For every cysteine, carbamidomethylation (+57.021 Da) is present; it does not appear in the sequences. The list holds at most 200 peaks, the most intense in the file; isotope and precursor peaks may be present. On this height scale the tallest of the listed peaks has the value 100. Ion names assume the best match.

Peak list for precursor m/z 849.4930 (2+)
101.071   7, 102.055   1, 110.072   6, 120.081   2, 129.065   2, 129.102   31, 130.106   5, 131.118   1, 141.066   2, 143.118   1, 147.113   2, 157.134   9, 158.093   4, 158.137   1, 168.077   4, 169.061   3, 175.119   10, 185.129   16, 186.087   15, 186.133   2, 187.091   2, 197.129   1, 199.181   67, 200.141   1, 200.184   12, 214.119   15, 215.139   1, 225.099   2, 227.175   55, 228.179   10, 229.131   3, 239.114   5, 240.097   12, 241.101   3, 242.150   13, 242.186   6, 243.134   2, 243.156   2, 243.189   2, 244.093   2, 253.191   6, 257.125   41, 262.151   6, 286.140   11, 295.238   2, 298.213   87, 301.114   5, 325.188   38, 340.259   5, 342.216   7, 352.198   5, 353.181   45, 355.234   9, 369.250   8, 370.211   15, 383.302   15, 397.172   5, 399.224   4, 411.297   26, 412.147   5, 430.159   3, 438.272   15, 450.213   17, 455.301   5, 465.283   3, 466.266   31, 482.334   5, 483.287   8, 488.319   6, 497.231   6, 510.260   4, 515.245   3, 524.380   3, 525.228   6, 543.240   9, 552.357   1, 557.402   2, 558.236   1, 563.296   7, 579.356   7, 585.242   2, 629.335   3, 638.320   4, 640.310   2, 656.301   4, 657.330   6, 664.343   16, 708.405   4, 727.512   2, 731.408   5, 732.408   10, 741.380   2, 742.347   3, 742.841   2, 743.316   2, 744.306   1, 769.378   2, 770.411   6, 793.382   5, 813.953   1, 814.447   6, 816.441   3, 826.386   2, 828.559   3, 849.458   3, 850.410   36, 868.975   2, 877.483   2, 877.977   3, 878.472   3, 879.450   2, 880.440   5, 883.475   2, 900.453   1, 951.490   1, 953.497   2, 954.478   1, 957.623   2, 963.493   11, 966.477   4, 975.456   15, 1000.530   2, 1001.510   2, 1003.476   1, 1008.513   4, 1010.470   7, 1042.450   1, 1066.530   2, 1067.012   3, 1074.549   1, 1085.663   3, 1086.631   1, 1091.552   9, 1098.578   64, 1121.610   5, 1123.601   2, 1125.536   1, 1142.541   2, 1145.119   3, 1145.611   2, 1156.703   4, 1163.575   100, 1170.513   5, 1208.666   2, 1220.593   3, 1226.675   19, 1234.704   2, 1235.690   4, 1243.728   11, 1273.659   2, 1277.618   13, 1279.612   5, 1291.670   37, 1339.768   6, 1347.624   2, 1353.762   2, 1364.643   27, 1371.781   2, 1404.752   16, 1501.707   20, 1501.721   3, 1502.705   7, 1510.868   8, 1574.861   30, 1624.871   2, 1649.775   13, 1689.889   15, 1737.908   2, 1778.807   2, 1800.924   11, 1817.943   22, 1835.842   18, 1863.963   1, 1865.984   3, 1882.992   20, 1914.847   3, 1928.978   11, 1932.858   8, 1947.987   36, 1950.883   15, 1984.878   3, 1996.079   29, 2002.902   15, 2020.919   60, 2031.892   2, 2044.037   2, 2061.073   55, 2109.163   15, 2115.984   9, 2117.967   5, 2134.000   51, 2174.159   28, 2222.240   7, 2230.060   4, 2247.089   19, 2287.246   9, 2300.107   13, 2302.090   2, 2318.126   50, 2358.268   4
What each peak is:
147.113	y1 +K
557.402	y5
727.512	y7 +GI
828.559	y8 +T
1085.663	y10 +QE
1156.703	y11 +A
1243.728	y12 +S
1371.781	y13 +Q
214.119	b2 +VN
741.380	b7
129.102	y1-H2O
242.186	y2-H2O
1226.675	y12-NH3
1353.762	y13-H2O
1010.470	b10-H2O
101.071	imm. Q
102.055	imm. E
130.106	y1-H2O 13C
243.189	y2-H2O 13C
Match: VNLQSAQETGIALLLK
ID confidence: 0.60
Not ruled out: something else (confidence 0.40)
Neutral mass: 1696.971 Da

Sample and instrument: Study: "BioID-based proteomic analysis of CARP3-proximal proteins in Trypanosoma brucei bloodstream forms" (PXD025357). Sample: Trypanosoma brucei. Sample conditions: material: cells; time: bloodstream form. Cleaved with trypsin. The peptides were measured on Q Exactive. The peak lists were processed by MaxQuant, which moves fragments of known charge to their 1+ m/z.